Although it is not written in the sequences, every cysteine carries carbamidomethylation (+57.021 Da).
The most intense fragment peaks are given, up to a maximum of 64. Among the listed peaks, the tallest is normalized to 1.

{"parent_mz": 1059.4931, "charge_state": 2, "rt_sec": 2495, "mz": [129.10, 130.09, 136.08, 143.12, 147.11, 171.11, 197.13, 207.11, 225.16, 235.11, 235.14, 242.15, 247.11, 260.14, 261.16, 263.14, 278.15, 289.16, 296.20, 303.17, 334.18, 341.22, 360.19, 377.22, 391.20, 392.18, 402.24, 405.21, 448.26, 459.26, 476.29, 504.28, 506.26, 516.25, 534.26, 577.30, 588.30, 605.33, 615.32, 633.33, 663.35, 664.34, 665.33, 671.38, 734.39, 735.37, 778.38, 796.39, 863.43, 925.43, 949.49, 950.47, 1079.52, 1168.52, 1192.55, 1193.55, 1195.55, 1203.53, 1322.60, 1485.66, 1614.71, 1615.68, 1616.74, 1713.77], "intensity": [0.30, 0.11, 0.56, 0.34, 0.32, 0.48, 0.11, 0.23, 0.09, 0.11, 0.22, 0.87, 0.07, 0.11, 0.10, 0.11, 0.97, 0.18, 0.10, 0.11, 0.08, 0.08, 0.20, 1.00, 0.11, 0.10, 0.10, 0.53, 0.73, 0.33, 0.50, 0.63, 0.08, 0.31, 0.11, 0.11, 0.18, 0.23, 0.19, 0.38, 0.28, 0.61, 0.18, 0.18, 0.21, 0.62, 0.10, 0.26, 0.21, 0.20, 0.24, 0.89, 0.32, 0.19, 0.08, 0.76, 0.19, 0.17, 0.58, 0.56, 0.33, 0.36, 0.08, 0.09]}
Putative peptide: GLAYVEYENESQASQ(deam)AVMK (0.95)
Mods: deamidation on Q15
Molecular formula: C91H140N22O34S
Calculated monoisotopic mass: 2116.9623 Da
Mass error: +4.4 ppm
Order not shown by the fragments: G1-L2
Labelled peaks: 129.10 is y1-18, 130.09 is y1-17, 136.08 is imm. Y, 143.12 is a2, 147.11 is y1, 171.11 is b2, 207.11 is int. AY-28, 235.11 is int. AY, 235.14 is int. YV-28, 242.15 is b3, 260.14 is y2-18, 263.14 is int. YV, 278.15 is y2, 334.18 is int. AYV, 360.19 is y3-17, 377.22 is y3, 392.18 is int. YVE, 405.21 is b4, 448.26 is y4, 476.29 is a5, 504.28 is b5, 577.30 is y5, 615.32 is b6-18, 633.33 is b6, 664.34 is y6, 735.37 is y7, 778.38 is b7-18, 796.39 is b7, 863.43 is y8, 925.43 is b8, 950.47 is y9, 1079.52 is y10, 1168.52 is b10, 1193.55 is y11, 1322.60 is y12, 1485.66 is y13, 1614.71 is y14, 1713.77 is y15

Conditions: The origin of the sample is Homo sapiens. Protease: trypsin. Fragmentation technique: HCD.